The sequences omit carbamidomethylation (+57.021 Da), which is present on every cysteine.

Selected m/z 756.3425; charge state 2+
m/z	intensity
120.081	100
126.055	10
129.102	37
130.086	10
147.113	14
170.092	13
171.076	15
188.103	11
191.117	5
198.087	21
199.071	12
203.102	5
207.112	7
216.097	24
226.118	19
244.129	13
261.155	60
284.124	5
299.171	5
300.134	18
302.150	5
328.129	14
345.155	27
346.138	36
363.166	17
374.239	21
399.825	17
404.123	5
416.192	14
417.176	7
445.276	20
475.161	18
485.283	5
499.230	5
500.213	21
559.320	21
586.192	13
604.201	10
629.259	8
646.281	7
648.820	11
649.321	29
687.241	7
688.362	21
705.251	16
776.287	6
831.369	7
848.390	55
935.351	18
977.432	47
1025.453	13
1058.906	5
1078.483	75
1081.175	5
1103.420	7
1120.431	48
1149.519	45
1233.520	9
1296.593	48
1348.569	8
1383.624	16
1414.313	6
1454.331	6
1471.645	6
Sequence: QSFATECENAINK
How sure: 0.99
Formula: C62H98N18O24S | Matched intensity: 74% | Backbone bonds with an ion: 12 of 12 | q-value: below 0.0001 | Observed mass: 1510.670 Da | Residues whose order the peaks leave open: none
Fragment ions:
- F immonium, 120.081
- y9, 1078.483
- y2, 261.155
- y7, 848.390
- b10-H2O, 1120.431
- y11, 1296.593
- y8, 977.432
- y10, 1149.519
- y1-H2O, 129.102
- b3-NH3, 346.138
- b3-H2O, 345.155
- b2, 216.097
- y5, 559.320
- y6, 688.362
- y3, 374.239
- b2-H2O, 198.087
- y4, 445.276
- b8-H2O, 935.351
- int(CENA), 475.161
- b3, 363.166
- y12, 1383.624
- y1, 147.113
- b4-H2O, 416.192
- y2-NH3, 244.129
- b2-NH3, 199.071
- a2, 188.103
- y1-NH3, 130.086
- b11-H2O, 1233.520
- y7-NH3, 831.369
- b6-H2O, 646.281
- b4-NH3, 417.176
- int(CEN), 404.123
- int(NAI), 299.171

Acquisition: This sample is of Schistosoma mansoni origin. Experimental condition: material: esophageal fragment of adult worm; time: adult, 45 days after mouse infection. Digested with trypsin. Measured on Q Exactive HF.